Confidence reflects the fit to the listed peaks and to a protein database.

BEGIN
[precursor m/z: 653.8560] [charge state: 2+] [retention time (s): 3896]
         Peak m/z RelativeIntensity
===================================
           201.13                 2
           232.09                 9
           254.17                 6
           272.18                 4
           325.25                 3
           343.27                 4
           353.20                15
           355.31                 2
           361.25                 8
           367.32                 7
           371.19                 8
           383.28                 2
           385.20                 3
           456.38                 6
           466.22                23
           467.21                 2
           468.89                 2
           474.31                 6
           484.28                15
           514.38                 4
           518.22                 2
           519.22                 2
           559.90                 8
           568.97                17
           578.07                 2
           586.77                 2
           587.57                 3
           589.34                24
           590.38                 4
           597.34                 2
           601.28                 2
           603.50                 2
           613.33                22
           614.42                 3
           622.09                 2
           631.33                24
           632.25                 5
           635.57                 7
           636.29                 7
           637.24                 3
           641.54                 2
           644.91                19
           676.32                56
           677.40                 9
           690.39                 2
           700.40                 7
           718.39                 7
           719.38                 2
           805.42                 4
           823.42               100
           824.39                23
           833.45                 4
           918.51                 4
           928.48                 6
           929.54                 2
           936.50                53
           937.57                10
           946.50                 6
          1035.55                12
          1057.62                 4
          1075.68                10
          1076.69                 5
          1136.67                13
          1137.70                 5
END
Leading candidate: no reliable match

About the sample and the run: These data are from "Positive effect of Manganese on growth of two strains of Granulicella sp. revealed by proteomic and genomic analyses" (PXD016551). Taxon: Granulicella sp. Conditions of this sample: strain: 5B5; genome: CP046444; material: cells (cytosolic protein extract); time: day 4 of growth; medium: PSYL5 medium. Digested with trypsin. Spectra from LTQ Orbitrap Velos, fragmentation method CID. MS2 resolution: low (0.5 m/z tolerance).